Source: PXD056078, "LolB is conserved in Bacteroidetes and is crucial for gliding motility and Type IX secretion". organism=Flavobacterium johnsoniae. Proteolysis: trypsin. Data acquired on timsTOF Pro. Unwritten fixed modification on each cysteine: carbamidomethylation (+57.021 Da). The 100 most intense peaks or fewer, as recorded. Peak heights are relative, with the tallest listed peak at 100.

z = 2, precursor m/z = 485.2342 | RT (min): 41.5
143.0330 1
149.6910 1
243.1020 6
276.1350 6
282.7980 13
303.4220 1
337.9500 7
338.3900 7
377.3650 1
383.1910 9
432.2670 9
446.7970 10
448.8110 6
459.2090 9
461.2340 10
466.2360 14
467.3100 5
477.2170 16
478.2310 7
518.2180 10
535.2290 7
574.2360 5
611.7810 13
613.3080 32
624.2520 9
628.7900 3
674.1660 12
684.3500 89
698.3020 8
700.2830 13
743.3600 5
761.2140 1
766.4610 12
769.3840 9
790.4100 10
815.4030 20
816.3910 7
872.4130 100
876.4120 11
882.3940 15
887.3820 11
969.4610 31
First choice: PGMAFQYR (high)
Modified residues: none
Molecular formula: C44H64N12O11S
Calculated mass: 968.4538 Da
Mass error: +0.0 ppm
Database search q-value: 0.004
Stretches of unproven order: Q6-R8
Peak identities:
* 276.14 = int(FQ)
* 466.24 = y3
* 613.31 = y4
* 684.35 = y5
* 815.40 = y6
* 872.41 = y7
* 969.46 = prec